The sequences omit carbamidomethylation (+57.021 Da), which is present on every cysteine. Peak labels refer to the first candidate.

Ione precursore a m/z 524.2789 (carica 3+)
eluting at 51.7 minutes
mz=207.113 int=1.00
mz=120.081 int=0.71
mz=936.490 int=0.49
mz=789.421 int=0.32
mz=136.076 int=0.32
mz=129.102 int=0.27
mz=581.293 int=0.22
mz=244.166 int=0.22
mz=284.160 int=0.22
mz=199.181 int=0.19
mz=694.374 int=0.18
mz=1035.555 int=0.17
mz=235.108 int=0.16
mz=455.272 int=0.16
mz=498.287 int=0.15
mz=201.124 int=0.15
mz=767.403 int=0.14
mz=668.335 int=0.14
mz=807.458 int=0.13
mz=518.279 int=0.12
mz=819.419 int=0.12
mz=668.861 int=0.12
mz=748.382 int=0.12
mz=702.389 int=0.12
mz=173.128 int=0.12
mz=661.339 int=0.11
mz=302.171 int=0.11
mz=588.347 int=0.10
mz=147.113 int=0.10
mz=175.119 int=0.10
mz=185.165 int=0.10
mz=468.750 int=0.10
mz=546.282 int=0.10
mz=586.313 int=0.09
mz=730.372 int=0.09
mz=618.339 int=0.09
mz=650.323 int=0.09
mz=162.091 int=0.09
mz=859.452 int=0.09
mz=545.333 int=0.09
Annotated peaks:
m/z 120.08: F immonium
m/z 129.10: y1-18
m/z 147.11: y1
m/z 173.13: internal-SL-28
m/z 201.12: internal-SL
m/z 207.11: a2
m/z 235.11: b2
m/z 284.16: internal-TSL-18
m/z 302.17: internal-TSL
m/z 468.75: y8^2+
m/z 518.28: y9^2+
m/z 588.35: y5
m/z 618.34: y11^2+
m/z 668.86: y12^2+
m/z 702.39: y6
m/z 789.42: y7
m/z 936.49: y8
m/z 1035.56: y9
First choice: SFTSLVFSNGVERK
Probability: 99%
Could also be: none found
Calculated mass: 1569.8151 Da
Error: -0.1 ppm
Intensity explained: 60%
Bonds covered: 8 of 13
Source protein: Titin (Ttn, A2ASS6)
Neutral mass: 1569.815 Da
Order not shown by the fragments: S1-F2, S4-L5, G10-R13

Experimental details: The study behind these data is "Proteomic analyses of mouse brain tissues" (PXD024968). Organism(s): Mus musculus. Protease for the digest: trypsin. The instrument in this experiment was Q Exactive HF; ions were fragmented by HCD.